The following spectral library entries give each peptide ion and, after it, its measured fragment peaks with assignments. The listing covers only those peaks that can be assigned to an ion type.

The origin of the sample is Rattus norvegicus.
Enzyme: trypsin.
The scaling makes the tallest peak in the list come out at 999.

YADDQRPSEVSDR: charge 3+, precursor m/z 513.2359
- (136.076;999) [immonium Y]
- (175.119;306) [y1]
- (207.112;363) [a2]
- (537.270;555) [y9++]
- (594.785;163) [y10++]
- (652.298;300) [y11++]
- (687.818;359) [y12++]
- (789.374;247) [y7]
Est. probability: 0.99

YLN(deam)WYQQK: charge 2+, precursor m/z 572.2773
- (84.045;37) [immonium Q-NH3]
- (84.081;93) [immonium K-NH3]
- (86.097;212) [immonium L/I]
- (101.071;52) [immonium Q]
- (129.102;93) [y1-H2O]
- (130.086;18) [y1-NH3]
- (136.076;999) [immonium Y]
- (147.113;29) [y1]
- (159.092;48) [immonium W]
- (249.160;440) [a2]
- (257.125;18) [internal QQ]
- (257.161;46) [y2-H2O]
- (258.144;68) [y2-NH3]
- (274.119;54) [internal N(deam)W-CO]
- (275.171;52) [y2]
- (277.154;54) [b2]
- (292.129;68) [internal YQ]
- (302.113;148) [internal N(deam)W]
- (385.219;80) [y3-H2O]
- (386.203;100) [y3-NH3]
- (392.181;20) [b3]
- (403.230;47) [y3]
- (465.178;43) [internal N(deam)WY]
- (566.293;139) [y4]
- (752.374;91) [y5]
- (850.374;34) [y6-NH3]
- (867.398;229) [y6]
- (980.483;35) [y7]
Est. probability: 0.99

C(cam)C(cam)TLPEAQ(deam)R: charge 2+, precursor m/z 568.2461
- (86.097;40) [immonium L/I]
- (133.043;133) [a1]
- (175.119;125) [y1]
- (227.102;34) [internal PE]
- (293.073;31) [a2]
- (298.139;33) [internal PEA]
- (301.150;73) [y5++]
- (321.068;180) [b2]
- (358.172;21) [y3-NH3]
- (375.198;116) [y3]
- (404.105;139) [b3-H2O]
- (422.116;185) [b3]
- (427.181;30) [internal PEAQ(deam)]
- (504.242;26) [y4]
- (517.188;19) [b4-H2O]
- (584.267;67) [y5-NH3]
- (601.293;999) [y5]
- (714.377;198) [y6]
- (797.416;33) [y7-H2O]
- (815.425;455) [y7]
- (975.455;78) [y8]
Est. probability: 0.98

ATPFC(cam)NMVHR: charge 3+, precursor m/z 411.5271
- (110.072;523) [immonium H]
- (120.081;657) [immonium F]
- (145.097;578) [a2]
- (173.092;327) [b2]
- (175.119;681) [y1]
- (312.178;492) [y2]
- (482.220;179) [y7++]
- (656.329;350) [y5]
- (816.362;999) [y6]
- (963.429;578) [y7]
Est. probability: 0.99